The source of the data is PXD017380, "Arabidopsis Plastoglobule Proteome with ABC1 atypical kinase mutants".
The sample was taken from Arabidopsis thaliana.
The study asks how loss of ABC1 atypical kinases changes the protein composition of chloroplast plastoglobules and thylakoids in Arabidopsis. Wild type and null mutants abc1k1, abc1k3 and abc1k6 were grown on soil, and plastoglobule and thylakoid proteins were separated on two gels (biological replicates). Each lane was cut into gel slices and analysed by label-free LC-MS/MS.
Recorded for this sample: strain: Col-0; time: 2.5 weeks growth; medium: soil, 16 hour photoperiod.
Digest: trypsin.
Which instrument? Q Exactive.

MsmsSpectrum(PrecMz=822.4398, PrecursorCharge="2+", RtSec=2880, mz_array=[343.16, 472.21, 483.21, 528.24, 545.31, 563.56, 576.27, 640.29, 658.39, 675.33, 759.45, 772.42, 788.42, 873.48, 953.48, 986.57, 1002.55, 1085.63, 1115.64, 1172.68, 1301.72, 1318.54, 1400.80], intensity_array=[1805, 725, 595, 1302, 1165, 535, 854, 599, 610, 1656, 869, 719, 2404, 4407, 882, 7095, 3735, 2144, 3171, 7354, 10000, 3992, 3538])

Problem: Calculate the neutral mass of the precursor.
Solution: The neutral mass is 1642.865 Da, from (m/z − 1.00728) × 2.

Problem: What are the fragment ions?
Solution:
545.31 → y5
658.39 → y6 +I
759.45 → y7 +T
873.48 → y8 +N
986.57 → y9 +I
1085.63 → y10 +V
1172.68 → y11 +S
1301.72 → y12 +E
1400.80 → y13 +V
343.16 → b3 +DQV
472.21 → b4 +E
640.29 → b6-H2O

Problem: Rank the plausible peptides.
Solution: DQVESVINTIIEGAR, probability 99%
Apparently also in the isolation window: IGNNEITILVNDAEK [z=2] - y5 576.27, y6 675.33, y7 788.42, y9 1002.55, y10 1115.64